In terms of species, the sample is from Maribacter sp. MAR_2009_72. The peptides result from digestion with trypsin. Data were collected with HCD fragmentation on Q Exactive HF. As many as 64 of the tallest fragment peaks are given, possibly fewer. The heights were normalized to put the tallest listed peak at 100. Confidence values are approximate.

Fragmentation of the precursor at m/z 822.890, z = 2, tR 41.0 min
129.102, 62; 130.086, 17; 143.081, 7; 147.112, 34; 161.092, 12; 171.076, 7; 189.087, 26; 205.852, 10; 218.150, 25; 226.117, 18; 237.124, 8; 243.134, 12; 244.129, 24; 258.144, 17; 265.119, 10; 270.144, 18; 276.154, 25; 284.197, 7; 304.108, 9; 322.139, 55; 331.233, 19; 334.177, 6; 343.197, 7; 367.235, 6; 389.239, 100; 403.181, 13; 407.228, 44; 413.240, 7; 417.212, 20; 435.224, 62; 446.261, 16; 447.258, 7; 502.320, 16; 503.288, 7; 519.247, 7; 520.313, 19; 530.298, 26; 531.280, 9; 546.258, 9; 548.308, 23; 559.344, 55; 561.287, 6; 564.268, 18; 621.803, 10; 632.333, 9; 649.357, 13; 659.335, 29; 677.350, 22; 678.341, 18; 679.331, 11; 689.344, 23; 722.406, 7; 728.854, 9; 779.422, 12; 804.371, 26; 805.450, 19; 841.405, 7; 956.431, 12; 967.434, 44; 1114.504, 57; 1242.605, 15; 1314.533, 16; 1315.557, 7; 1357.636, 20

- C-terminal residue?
  Lysine, i.e. K.

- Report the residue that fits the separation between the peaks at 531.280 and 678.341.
  Gap of 147.061 observed, consistent with residue mass 147.068 for phenylalanine (F).

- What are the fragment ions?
  129.102 (y1-H2O), 130.086 (y1-NH3), 147.112 (y1), 161.092 (a2), 171.076 (b2-H2O), 189.087 (b2), 218.150 (y2), 270.144 (b3-H2O), 331.233 (y3), 343.197 (internal VDK), 403.181 (b4), 446.261 (y4), 531.280 (b5), 561.287 (y5), 621.803 (y10^2), 678.341 (b6), 689.344 (y6), 728.854 (y12^2), 804.371 (y7), 841.405 (b7), 956.431 (b8), 967.434 (y8), 1114.504 (y9), 1242.605 (y10), 1314.533 (b11), 1357.636 (y11)

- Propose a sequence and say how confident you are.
  STVDKFYDQDDLAK 99%

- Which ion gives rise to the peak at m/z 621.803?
  That peak, m/z 621.803, is y10^2: the last 10 residues (KFYDQDDLAK), charge 2+.

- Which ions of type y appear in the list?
  y1, y2, y3, y4, y5, y6, y7, y8, y9, y10, y11 and y12.